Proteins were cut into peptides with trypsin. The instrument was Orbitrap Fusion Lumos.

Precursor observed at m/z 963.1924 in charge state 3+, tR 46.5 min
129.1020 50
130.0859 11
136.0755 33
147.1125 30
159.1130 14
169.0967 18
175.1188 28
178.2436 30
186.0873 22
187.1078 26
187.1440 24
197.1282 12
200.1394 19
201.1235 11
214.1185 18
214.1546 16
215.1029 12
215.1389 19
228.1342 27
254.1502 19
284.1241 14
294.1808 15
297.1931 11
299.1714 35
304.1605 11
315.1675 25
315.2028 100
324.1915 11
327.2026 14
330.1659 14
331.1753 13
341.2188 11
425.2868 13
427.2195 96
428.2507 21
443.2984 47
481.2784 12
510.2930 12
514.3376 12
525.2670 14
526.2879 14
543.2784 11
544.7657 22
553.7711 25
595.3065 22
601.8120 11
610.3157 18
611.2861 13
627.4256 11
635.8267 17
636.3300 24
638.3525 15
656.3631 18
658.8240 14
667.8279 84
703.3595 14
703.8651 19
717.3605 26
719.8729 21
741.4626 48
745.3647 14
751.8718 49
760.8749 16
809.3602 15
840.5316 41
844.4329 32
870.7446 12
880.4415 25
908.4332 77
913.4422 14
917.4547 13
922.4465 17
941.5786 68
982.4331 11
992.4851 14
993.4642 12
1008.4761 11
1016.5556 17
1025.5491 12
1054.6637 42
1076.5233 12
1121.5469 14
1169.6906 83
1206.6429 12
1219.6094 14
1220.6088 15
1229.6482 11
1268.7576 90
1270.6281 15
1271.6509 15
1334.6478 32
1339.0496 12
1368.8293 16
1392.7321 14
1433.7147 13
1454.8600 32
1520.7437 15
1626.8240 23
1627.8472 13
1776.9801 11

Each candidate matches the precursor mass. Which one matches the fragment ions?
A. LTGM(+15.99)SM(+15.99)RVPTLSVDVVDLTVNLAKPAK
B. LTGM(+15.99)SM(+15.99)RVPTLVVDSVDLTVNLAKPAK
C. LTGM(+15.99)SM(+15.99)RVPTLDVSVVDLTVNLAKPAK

C.

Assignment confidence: 99%
Annotation: 315.2028 is y3 | 427.2195 is internal PTLD | 1268.7576 is y12 | 667.8279 is b12^2+ | 1169.6906 is y11 | 908.4332 is b8 | 941.5786 is y9 | 129.1020 is y1-18 | 751.8718 is b14-18^2+ | 741.4626 is y7 | 443.2984 is y4 | 1054.6637 is y10 | 840.5316 is y8 | 299.1714 is internal NLA | 1454.8600 is y14 | 844.4329 is b8-64 | 1334.6478 is b12 | 147.1125 is y1 | 228.1342 is internal NL | 187.1078 is internal VS | 717.3605 is b13^2+ | 315.1675 is internal TVN | 553.7711 is b10^2+ | 880.4415 is a8 | 187.1440 is a2 | 544.7657 is b10-18^2+ | 428.2507 is internal LTVN | 215.1389 is b2 | 254.1502 is b3-18 | 200.1394 is y2-18 | 214.1185 is internal VN | 169.0967 is internal PA | 610.3157 is b11^2+ | 760.8749 is b14^2+ | 1220.6088 is b11 iso1 | 809.3602 is b7 | 1520.7437 is b14 | 1219.6094 is b11 | 526.2879 is internal PTLDV | 658.8240 is b12-18^2+ | 327.2026 is internal VNL | 159.1130 is internal VS-28 | 330.1659 is internal TLD | 745.3647 is b7-64 | 1433.7147 is b13 | 425.2868 is y4-18 | 917.4547 is b17^2+ | 514.3376 is y5 | 215.1029 is internal DV | 197.1282 is b2-18 | 201.1235 is y2-17 | 627.4256 is y6 | 130.0859 is y1-17 | 297.1931 is y3-18